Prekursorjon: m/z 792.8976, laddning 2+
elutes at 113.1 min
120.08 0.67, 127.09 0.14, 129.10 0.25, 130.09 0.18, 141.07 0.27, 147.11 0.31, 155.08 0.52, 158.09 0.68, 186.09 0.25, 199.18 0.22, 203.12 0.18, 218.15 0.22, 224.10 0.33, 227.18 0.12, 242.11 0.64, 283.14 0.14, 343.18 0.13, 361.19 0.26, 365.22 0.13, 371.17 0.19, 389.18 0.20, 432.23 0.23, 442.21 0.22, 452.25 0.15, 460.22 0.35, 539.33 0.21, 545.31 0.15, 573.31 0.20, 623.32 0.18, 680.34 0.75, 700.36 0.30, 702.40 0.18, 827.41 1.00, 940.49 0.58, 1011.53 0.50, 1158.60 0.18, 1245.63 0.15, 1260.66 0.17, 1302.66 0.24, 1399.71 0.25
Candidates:
* NAPGSFALFGGNSFAK, confident
Mods: none
Calculated monoisotopic mass: 1583.7732 Da
Share of listed intensity explained: 79%
Organism: Candida albicans
Neutral mass: 1583.781 Da
Identified fragments:
| m/z | ion |
|---|---|
| 827.41 | y8 |
| 680.34 | y7 |
| 158.09 | a2 |
| 120.08 | immonium F |
| 242.11 | int(PGS) |
| 940.49 | y9 |
| 155.08 | int(PG) |
| 1011.53 | y10 |
| 460.22 | int(PGSFA) |
| 224.10 | int(PGS-H2O) |
| 147.11 | y1 |
| 700.36 | y14++ |
| 186.09 | b2 |
| 1399.71 | y14 |
| 129.10 | y1-H2O |
| 1302.66 | y13 |
| 218.15 | y2 |
| 389.18 | int(PGSF) |
| 573.31 | int(PGSFAL) |
| 1158.60 | y11 |
| 130.09 | y1-NH3 |
| 623.32 | y6 |
| 452.25 | y4 |
| 1245.63 | y12 |
| 127.09 | int(PG-CO) |
| 283.14 | b3 |
| 365.22 | y3 |

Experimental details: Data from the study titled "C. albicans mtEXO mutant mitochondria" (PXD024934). The sample was obtained from Candida albicans. Experimental condition: material: isolated mitochondria; extract: FASP trypsin digest. The proteins underwent trypsin digestion. Instrument and fragmentation method: LTQ Orbitrap Elite, HCD.